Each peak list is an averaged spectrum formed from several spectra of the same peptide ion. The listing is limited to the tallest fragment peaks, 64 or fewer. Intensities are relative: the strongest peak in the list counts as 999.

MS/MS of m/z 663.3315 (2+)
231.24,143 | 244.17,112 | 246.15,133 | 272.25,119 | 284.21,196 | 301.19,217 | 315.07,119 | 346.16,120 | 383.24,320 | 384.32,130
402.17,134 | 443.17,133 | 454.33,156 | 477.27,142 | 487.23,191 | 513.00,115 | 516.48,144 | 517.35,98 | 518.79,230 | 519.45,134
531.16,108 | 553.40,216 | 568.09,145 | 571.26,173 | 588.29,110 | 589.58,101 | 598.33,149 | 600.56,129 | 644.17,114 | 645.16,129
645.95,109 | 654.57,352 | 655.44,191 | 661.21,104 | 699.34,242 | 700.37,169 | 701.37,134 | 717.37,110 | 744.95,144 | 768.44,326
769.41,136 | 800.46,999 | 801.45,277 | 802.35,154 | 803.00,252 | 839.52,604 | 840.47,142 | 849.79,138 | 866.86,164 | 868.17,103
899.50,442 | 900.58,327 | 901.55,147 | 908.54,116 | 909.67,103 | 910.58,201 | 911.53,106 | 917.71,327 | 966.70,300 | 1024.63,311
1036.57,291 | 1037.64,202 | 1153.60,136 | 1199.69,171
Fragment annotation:
- 246.15: y2
- 383.24: y3
- 454.33: y4
- 553.40: y5
- 768.44: y7
- 839.52: y8
- 910.58: y9
- 1024.63: y10
- 513.00: y10 2+
- 1153.60: y11
- 487.23: b5
- 284.21: b3-H2O
- 769.41: y7 iso1
- 840.47: y8 iso1
- 911.53: y9 iso1
Proposed peptide: ATENAANTVAHAR, probability 99%
Calculated mass: 1324.6484 Da | Bond coverage: 9 of 12

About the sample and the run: The origin of the sample is Escherichia coli. Fragmentation technique: HCD. Fragment m/z values are accurate only to about 0.5.